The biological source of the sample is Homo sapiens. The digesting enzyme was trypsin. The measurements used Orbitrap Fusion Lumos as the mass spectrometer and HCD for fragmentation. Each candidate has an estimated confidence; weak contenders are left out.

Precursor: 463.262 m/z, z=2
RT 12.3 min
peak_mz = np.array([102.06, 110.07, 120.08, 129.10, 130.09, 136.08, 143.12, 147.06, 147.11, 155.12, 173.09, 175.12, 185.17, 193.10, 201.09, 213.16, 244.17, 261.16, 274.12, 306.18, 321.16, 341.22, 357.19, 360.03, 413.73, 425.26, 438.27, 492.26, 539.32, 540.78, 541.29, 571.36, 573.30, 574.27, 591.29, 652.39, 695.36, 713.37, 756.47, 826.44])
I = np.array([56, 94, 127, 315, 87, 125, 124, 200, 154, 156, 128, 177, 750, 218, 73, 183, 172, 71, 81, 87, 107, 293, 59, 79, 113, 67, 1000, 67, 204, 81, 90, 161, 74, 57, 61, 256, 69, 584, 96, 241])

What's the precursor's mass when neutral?
Computed: 924.509 Da. Method: (m/z − 1.00728) × 2.

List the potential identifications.
VLC[Propionamide]TPPPK
P(correct): 0.90

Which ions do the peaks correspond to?
129.10 (y1-18) | 130.09 (y1-17) | 147.11 (y1) | 185.17 (a2) | 213.16 (b2) | 244.17 (y2) | 261.16 (y5-18^2) | 341.22 (y3) | 357.19 (y6^2) | 413.73 (y7^2) | 438.27 (y4) | 539.32 (y5) | 695.36 (y6-18) | 713.37 (y6) | 826.44 (y7)

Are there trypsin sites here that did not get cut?
Missed cleavages: none.